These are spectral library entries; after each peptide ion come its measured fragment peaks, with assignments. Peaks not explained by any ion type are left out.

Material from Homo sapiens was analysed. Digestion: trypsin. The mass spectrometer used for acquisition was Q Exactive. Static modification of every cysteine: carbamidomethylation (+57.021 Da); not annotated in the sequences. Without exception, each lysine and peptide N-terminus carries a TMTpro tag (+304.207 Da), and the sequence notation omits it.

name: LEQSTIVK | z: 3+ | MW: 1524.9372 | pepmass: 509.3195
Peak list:
moz 305.21 h 7 ann tag ion
moz 418.30 h 22 ann b1
moz 451.32 h 65 ann y1
moz 547.34 h 41 ann b2
moz 550.39 h 100 ann y2
moz 663.47 h 18 ann y3
moz 675.40 h 22 ann b3
moz 744.42 h 19 ann b4-H2O
moz 762.43 h 7 ann b4
moz 845.47 h 42 ann b5-H2O
moz 863.48 h 26 ann b5
Match probability: 99%

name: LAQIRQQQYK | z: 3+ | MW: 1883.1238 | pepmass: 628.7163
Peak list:
moz 305.21 h 65 ann tag ion
moz 390.30 h 37 ann a1
moz 418.30 h 100 ann b1
moz 489.34 h 49 ann b2
moz 614.38 h 91 ann y2
moz 617.39 h 61 ann b3
moz 730.48 h 73 ann b4
moz 742.44 h 32 ann y3
moz 869.55 h 72 ann b5-NH3
Match probability: 99%